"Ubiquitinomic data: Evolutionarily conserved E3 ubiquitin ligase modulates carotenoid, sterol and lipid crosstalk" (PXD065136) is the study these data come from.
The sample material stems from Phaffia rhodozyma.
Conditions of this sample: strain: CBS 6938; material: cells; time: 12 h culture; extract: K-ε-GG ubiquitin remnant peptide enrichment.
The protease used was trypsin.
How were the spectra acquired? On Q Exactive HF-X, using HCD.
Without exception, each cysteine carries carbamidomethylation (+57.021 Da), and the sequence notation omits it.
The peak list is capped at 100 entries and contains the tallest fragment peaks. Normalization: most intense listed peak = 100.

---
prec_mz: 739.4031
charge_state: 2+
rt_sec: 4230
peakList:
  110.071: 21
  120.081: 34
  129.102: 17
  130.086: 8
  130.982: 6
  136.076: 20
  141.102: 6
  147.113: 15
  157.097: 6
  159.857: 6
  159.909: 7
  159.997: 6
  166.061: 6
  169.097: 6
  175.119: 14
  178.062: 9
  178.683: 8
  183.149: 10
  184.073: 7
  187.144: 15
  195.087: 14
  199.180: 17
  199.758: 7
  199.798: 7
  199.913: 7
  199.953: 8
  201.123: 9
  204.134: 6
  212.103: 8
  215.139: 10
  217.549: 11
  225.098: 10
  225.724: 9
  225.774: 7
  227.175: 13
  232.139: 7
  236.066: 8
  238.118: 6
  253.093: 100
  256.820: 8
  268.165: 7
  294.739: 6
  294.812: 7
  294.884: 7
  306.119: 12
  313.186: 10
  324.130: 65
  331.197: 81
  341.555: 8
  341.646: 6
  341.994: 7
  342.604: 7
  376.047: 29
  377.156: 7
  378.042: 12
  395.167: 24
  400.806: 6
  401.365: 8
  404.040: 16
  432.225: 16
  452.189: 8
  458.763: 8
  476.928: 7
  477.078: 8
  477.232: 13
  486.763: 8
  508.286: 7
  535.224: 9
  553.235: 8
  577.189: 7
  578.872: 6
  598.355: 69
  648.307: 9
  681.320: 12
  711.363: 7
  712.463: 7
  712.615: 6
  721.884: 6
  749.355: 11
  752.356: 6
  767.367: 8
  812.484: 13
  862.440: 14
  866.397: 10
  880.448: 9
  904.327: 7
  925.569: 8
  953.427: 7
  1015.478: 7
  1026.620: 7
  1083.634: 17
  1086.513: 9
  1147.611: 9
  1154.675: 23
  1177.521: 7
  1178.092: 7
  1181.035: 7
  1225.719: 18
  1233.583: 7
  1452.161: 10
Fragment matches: 147.113: y_1, 331.197: y_3, 598.355: y_6, 812.484: y_8, 925.569: y_9, 1026.620: y_10, 1083.634: y_11, 1154.675: y_12, 1225.719: y_13, 253.093: b_2, 324.130: b_3, 395.167: b_4, 452.189: b_5, 553.235: b_6, 767.367: b_8, 880.448: b_9, 1147.611: b_12, 129.102: y_1-H2O, 130.086: y_1-NH3, 313.186: y_3-H2O, 306.119: b_3-H2O, 377.156: b_4-H2O, 535.224: b_6-H2O, 648.307: b_7-H2O, 749.355: b_8-H2O, 862.440: b_9-H2O, 225.098: a_2, 187.144: internal TI-CO, 215.139: internal TI, 268.165: internal LPG, 110.071: immonium H
Leading candidate: DHAAGTITLPGLPSK - confident
Mods: none; Molecular formula: C65H108N18O21; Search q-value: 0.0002; From protein: Branched-chain-amino-acid aminotransferase (A0A0F7SL73); Position in protein: 330-344; Taxon: Phaffia rhodozyma; Residues whose order the peaks leave open: D1-H2, P10-L12, P13-S14